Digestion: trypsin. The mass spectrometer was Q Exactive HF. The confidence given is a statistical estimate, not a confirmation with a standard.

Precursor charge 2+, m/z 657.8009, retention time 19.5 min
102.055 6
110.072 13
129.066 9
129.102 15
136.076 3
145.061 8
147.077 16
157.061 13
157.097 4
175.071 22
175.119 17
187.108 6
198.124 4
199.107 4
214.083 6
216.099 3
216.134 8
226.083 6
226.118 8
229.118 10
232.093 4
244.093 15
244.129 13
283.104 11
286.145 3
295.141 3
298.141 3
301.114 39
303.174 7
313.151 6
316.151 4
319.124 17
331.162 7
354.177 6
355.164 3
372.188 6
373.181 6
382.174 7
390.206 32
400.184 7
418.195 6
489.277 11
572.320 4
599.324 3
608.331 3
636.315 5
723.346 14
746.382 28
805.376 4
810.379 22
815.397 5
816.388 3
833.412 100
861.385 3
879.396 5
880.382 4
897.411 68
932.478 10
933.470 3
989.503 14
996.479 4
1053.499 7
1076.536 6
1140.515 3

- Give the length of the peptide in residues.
  A total of 13 residues.

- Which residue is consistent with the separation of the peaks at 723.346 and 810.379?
  A difference of 87.033 is observed; it matches serine (S), residue mass 87.032.

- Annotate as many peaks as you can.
  y1 at 175.119; y2 at 303.174; y3 at 390.206; y4 at 489.277; y5 at 636.315; y6 at 723.346; y7 at 810.379; y8 at 897.411; y9 at 996.479; y10 at 1053.499; b2 at 175.071; b4 at 319.124; b5 at 418.195; y3-NH3 at 373.181; y7-CH4SO at 746.382; y8-CH4SO at 833.412; y8-H2O at 879.396; y8-NH3 at 880.382; y9-CH4SO at 932.478; y10-CH4SO at 989.503; y11-CH4SO at 1076.536; b2-H2O at 157.061; b3-H2O at 244.093; b4-H2O at 301.114; b5-H2O at 400.184; a2 at 147.077; internal GV-CO at 129.102; internal SG at 145.061; internal GV at 157.097; internal VS at 187.108; internal SSG-H2O at 214.083; internal SQ at 216.099; internal SGV-H2O at 226.118; internal SSG at 232.093; internal SGV at 244.129; internal SSGV at 331.162

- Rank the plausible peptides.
  SSSGVSSSM[Oxidation]VSQR
Match probability: 99%

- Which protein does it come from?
  Serine/threonine-protein kinase CLA4 (CLA4, P48562), residues 286 to 298.